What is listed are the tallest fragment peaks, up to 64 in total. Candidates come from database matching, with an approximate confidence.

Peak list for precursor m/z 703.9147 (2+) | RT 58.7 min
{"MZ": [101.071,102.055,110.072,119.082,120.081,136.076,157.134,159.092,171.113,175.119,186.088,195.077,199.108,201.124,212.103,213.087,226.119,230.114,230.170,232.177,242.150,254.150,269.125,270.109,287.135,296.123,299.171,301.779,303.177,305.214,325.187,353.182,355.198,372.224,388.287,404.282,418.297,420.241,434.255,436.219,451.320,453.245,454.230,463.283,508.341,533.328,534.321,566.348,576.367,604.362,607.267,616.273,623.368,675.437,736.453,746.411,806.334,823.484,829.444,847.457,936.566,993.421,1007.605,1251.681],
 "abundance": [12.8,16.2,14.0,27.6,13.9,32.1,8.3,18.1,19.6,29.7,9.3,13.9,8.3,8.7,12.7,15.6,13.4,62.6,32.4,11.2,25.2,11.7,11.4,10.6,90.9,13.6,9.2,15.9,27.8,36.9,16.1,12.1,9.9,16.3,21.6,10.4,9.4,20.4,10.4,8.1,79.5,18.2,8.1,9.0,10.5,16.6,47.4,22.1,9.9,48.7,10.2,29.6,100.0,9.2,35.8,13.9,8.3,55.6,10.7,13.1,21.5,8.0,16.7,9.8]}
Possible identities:
1. TQGIALSLGDK[TMTpro], near certain, 99%
PTMs: a TMTpro tag on K11 | Formula: C55[13C]7H108N14[15N]2O20 | Calculated monoisotopic mass: 1405.8101 Da | Mass error: +3.3 ppm | Explained intensity: 49% | Cleavages seen: 9 of 10 | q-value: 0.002 | Observed mass: 1405.815 Da | Order not fixed by the main ion series: T1-Q2
Fragment assignments: 451.320 [y(1)] | 566.348 [y(2)] | 623.368 [y(3)] | 736.453 [y(4)] | 823.484 [y(5)] | 936.566 [y(6)] | 1007.605 [y(7)] | 230.114 [b(2)] | 287.135 [b(3)] | 212.103 [b(2)-H2O] | 213.087 [b(2)-NH3] | 269.125 [b(3)-H2O] | 270.109 [b(3)-NH3] | 453.245 [b(5)-H2O] | 454.230 [b(5)-NH3] | 171.113 [internal GI] | 186.088 [internal QG] | 201.124 [internal LS] | 242.150 [internal GIA] | 299.171 [internal QGI] | 101.071 [immonium Q] | 305.214 [intact tag]

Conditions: In terms of species, the sample is from Arabidopsis thaliana. The sample: material: seedlings; medium: MS solid medium. The peptides come from proteins digested with trypsin. The instrument in this experiment was Q Exactive HF; ions were fragmented by HCD.